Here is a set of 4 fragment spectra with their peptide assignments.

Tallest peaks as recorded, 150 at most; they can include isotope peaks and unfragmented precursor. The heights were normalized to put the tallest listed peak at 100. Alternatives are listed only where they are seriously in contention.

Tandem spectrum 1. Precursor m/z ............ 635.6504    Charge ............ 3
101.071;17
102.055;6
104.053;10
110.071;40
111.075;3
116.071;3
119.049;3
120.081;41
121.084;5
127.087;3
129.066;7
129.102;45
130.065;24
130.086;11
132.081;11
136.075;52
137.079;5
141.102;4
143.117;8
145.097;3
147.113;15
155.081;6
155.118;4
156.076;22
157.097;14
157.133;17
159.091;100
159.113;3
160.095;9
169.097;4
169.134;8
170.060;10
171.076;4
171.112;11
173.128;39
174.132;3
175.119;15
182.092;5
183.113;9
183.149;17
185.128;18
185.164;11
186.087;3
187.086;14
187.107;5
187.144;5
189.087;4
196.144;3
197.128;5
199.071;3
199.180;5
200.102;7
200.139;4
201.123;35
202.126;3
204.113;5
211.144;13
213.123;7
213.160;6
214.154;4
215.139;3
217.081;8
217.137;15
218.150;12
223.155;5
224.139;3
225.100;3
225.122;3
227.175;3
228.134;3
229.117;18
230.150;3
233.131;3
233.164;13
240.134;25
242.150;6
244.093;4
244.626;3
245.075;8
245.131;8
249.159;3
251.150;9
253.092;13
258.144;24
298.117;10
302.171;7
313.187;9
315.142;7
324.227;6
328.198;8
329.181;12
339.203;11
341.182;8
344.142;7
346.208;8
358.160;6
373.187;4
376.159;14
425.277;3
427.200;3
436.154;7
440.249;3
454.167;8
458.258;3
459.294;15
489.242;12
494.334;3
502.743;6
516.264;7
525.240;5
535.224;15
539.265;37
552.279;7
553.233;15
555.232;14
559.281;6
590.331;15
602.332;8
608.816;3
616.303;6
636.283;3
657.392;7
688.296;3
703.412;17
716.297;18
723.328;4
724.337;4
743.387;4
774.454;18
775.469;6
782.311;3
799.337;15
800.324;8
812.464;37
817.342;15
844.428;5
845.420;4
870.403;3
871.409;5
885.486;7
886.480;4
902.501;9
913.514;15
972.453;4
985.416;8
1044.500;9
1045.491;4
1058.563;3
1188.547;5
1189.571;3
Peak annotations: 159.091 [immonium W]; 136.075 [immonium Y]; 129.102 [y1-18]; 110.071 [immonium H]; 201.123 [y2-17]; 716.297 [b6]; 774.454 [y7]; 101.071 [immonium Q]; 703.412 [y6]; 459.294 [y4]; 590.331 [y5]; 147.113 [y1]; 553.233 [b5]; 799.337 [b7-18]; 535.224 [b5-18]; 817.342 [b7]; 253.092 [b2]; 329.181 [y3-17]; 218.150 [y2]; 130.086 [y1-17]; 104.053 [immonium M]; 160.095 [immonium W isotope]; 313.187 [int(QAL)]; 902.501 [y8]; 985.416 [b8-18]; 800.324 [b7-17]; 328.198 [y3-18]; 346.208 [y3]; 454.167 [b4]; 885.486 [y8-17]; 436.154 [b4-18]; 525.240 [a5]; 871.409 [b15-17^2+]; 137.079 [immonium Y isotope]; 200.139 [y2-18]; 373.187 [int(MLQ)]; 225.100 [a2]; 202.126 [y2-17 isotope]; 111.075 [immonium H isotope]; 230.150 [y4^2+]
Call: HDNSVYTWQALMLQAK
Probability: 99%
PTMs: none; Calculated monoisotopic mass: 1903.9251 Da; Neutral mass: 1903.929 Da

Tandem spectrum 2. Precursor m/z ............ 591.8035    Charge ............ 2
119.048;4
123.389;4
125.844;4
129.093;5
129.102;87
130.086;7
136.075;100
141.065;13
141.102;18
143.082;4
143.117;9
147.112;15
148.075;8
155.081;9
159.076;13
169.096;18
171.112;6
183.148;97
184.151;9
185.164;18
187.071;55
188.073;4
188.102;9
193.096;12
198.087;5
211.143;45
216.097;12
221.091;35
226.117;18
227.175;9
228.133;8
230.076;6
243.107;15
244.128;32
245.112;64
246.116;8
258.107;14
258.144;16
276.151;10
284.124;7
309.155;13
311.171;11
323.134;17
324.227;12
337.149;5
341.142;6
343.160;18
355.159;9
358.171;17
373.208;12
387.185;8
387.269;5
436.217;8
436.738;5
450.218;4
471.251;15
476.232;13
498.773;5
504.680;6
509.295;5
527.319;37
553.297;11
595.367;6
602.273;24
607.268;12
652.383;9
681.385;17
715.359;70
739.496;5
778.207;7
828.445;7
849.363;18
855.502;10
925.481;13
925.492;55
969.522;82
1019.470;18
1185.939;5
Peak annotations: 715.359 [y6]; 245.112 [y2]; 925.492 [y8]; 187.071 [b2]; 602.273 [y5]; 343.160 [int(LND)]; 358.171 [int(NDK)]; 681.385 [int(PILNDK)]; 471.251 [int(LNDK)]; 258.107 [b3]; 159.076 [a2]; 373.208 [y3]; 324.227 [int(PIL)]; 553.297 [int(PILND)]; 355.159 [b4]; 246.116 [y2 isotope]; 284.124 [int(DAP)]; 828.445 [y7]; 498.773 [y9^2+]; 337.149 [b4-18]; 188.073 [b2 isotope]
Call: ADAPILNDKPE
Probability: 99%
PTMs: none; Calculated monoisotopic mass: 1181.5928 Da; Neutral mass: 1181.592 Da

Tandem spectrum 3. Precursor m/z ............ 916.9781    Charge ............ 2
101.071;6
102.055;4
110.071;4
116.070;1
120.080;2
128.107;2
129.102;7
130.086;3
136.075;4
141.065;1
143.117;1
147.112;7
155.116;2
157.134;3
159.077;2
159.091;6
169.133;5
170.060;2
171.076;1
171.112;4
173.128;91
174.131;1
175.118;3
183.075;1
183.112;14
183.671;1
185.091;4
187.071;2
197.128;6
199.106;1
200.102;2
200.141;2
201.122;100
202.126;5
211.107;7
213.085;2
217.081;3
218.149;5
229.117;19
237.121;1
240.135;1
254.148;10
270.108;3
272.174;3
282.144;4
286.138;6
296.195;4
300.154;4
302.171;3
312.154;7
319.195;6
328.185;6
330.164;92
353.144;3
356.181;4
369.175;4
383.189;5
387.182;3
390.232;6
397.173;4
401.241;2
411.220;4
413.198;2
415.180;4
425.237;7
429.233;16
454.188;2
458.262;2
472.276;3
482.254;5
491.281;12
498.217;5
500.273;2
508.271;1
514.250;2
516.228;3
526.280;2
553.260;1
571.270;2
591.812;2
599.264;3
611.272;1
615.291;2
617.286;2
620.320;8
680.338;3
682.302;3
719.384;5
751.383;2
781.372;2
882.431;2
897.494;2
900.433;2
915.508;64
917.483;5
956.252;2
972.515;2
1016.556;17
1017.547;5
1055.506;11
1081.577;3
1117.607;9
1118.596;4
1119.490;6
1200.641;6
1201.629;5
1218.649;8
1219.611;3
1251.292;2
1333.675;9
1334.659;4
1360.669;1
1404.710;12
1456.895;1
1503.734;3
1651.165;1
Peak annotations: 201.122 [b2]; 330.164 [b3]; 173.128 [a2]; 229.117 [int(VE)]; 1016.556 [y10]; 429.233 [b4]; 183.112 [b2-18]; 1404.710 [y14]; 491.281 [y5]; 1117.607 [y11]; 1333.675 [y13]; 1218.649 [y12]; 620.320 [y6]; 312.154 [b3-18]; 211.107 [int(VE-18)]; 129.102 [y1-18]; 425.237 [int(PVVE)]; 147.112 [y1]; 1200.641 [y12-18]; 197.128 [int(PV)]; 286.138 [int(VAD)]; 390.232 [y4]; 319.195 [y3]; 328.185 [int(VEV)]; 202.126 [b2 isotope]; 719.384 [y7]; 482.254 [b5-18]; 218.149 [y2]; 169.133 [int(PV-28)]; 1201.629 [y12-17]; 411.220 [b4-18]; 102.055 [immonium E]; 415.180 [int(EVAD)]; 282.144 [int(EVA-18)]; 296.195 [int(PVV)]; 300.154 [int(EVA)]; 171.112 [int(VA)]; 472.276 [a5]; 217.081 [int(DT)]; 387.182 [int(VADT)]; 302.171 [a3]; 130.086 [y1-17]; 187.071 [int(AD)]; 615.291 [b6]; 897.494 [y9-18]; 458.262 [y9^2+]; 500.273 [b5]; 900.433 [b9-18]; 526.280 [int(PVVET)]; 199.106 [int(TP)]; 174.131 [a2 isotope]; 143.117 [int(VA-28)]
Call: TVEVADTTTPVVETATAK
Probability: 99%
PTMs: none; Calculated monoisotopic mass: 1831.9415 Da; Neutral mass: 1831.942 Da

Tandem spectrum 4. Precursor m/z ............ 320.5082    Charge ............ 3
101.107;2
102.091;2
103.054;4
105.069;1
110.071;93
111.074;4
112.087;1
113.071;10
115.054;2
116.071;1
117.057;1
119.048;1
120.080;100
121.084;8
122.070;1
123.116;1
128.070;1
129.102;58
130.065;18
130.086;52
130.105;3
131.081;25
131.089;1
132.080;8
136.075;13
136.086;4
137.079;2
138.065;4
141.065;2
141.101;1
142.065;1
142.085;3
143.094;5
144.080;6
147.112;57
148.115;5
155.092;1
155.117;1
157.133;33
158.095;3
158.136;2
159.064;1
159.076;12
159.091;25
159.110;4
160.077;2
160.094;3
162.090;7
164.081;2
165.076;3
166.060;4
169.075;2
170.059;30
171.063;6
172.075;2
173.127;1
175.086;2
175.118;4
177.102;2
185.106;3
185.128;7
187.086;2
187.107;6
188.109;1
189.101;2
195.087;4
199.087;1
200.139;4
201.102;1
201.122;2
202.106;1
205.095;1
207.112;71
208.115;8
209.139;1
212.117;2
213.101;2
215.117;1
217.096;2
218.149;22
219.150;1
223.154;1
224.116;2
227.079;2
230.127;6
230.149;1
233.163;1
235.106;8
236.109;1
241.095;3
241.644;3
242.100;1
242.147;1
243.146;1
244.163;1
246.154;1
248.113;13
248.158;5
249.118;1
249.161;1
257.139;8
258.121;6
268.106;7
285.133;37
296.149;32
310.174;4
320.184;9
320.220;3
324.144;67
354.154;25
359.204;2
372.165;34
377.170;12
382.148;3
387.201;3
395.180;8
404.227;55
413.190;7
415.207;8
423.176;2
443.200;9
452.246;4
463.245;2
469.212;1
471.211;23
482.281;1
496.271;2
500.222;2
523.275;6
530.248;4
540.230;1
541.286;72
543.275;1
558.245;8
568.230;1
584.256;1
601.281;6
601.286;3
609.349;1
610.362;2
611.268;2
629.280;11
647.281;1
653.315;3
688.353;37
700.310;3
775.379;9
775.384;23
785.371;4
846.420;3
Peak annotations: 120.080 [immonium F]; 110.071 [immonium H]; 541.286 [y4]; 207.112 [int(SF-28)]; 324.144 [int(HW)]; 129.102 [y1-18]; 147.112 [y1]; 404.227 [y3]; 130.086 [y1-17]; 285.133 [int(FH)]; 688.353 [y5]; 372.165 [int(SFH)]; 157.133 [a2]; 296.149 [int(HW-28)]; 159.091 [immonium W]; 354.154 [int(SFH-18)]; 131.081 [int(AS-28)]; 471.211 [int(FHW)]; 775.384 [y6]; 218.149 [y2]; 159.076 [int(AS)]; 443.200 [int(ASFH)]; 121.084 [immonium F isotope]; 257.139 [int(FH-28)]; 558.245 [int(SFHW)]; 208.115 [int(SF-28) isotope]; 395.180 [int(HWA)]; 235.106 [int(SF)]; 185.128 [b2]; 230.127 [int(WA-28)]; 523.275 [y4-18]; 258.121 [int(WA)]; 148.115 [y1 isotope]; 111.074 [immonium H isotope]; 200.139 [y2-18]; 160.094 [immonium W isotope]; 130.105 [y1-18 isotope]; 846.420 [y7]; 387.201 [y3-17]; 158.136 [a2 isotope]; 217.096 [int(SF-18)]; 101.107 [immonium K]; 201.122 [y2-17]; 141.065 [int(AS-18)]; 131.089 [y1-17 isotope]; 244.163 [a3]; 219.150 [y2 isotope]; 236.109 [int(SF) isotope]
Call: LASFHWAK
Probability: 99%
PTMs: none; Calculated monoisotopic mass: 958.5025 Da; Neutral mass: 958.503 Da

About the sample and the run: Protease used: trypsin. The peptides were measured on Q Exactive. Fragment m/z values are singly charged equivalents where a charge could be assigned, and as recorded otherwise.